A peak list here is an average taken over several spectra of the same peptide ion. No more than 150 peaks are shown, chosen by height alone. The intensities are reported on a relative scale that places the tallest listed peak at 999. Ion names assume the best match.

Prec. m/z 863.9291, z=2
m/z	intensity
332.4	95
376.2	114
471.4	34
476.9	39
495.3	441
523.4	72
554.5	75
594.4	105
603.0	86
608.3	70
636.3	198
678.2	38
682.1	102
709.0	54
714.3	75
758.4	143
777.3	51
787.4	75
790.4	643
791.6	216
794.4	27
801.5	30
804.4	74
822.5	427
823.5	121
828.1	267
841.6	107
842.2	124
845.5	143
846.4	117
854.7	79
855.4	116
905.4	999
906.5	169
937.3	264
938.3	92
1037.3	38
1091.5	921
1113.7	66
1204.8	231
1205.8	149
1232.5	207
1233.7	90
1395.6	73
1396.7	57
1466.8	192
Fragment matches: 332.4 is y3 | 376.2 is b3 | 495.3 is y4 | 523.4 is b4 | 594.4 is y5 | 603.0 is y10(2+) | 608.3 is a5 | 636.3 is b5 | 790.4 is y7 | 791.6 is y7 isotope | 794.4 is a6 | 804.4 is b6-H2O | 822.5 is b6 | 823.5 is b6 isotope | 905.4 is y8 | 906.5 is y8 isotope | 937.3 is b7 | 938.3 is b7 isotope | 1091.5 is y9 | 1204.8 is y10 | 1205.8 is y10 isotope | 1232.5 is b10 | 1233.7 is b10 isotope | 1395.6 is b11 | 1396.7 is b11 isotope | 1466.8 is y12
Call: LM[+15.9949]DFLWDPVVYGQK
Confidence: secure
PTMs: oxidation on M2; Molecular formula: C82H119N17O22S; Theoretical neutral mass: 1725.8436 Da; Explained intensity: 78%; Cleavages seen: 9 of 13

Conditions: The sample derives from Schizosaccharomyces pombe. Fragment ions were generated by CID. Fragments were measured at unit resolution, so match them within 0.5 m/z.